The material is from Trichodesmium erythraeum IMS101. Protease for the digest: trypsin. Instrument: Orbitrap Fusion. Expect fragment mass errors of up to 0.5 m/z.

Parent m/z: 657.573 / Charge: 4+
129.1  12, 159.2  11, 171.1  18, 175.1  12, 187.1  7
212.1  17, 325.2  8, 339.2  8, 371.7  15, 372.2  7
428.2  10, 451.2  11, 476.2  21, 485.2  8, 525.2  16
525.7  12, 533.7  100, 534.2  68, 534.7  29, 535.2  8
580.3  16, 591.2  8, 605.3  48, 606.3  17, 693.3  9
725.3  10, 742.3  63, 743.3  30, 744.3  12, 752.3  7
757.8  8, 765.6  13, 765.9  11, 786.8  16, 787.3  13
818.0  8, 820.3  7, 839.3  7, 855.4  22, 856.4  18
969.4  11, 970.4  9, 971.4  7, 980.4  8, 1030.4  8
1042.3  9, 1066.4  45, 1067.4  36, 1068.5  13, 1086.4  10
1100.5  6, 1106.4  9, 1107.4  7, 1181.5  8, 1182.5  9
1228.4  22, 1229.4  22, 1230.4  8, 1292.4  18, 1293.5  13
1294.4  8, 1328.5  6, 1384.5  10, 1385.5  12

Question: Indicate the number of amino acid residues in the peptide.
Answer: Its length is 23 residues.

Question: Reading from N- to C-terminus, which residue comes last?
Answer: Residue: arginine (R).

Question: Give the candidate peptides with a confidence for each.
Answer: LGVSVM[+15.9949]RPEGQEFDPNLHEAVMR
Confidence: very high

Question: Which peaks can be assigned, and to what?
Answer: y(1) 175.1 | y(4) 476.2 | y(5) 605.3 | y(6) 742.3 | y(7) 855.4 | y(8) 969.4 | y(8)(2+) 485.2 | y(9) 1066.4 | y(9)(2+) 533.7 | y(10) 1181.5 | y(11) 1328.5 | y(18)(2+) 1086.4 | y(19)(3+) 757.8 | y(20)(3+) 786.8 | b(2) 171.1 | b(10) 1042.3 | y(6)-17 725.3 | b(4)-18 339.2 | b(8)-17 839.3 | y(7)(2+) or a(5) 428.2 | y(5)+i 606.3 | y(6)+i 743.3 | y(9)+i 1067.4

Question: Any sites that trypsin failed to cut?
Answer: Missed sites: 0.

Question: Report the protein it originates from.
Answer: Protein GrpE (grpE, Q114R5), residues 169 to 191.

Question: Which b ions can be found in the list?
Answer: b2 and b10.

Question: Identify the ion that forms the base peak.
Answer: At m/z 533.7: y(9)(2+), corresponding to the last 9 residues (PNLHEAVMR), charge 2+.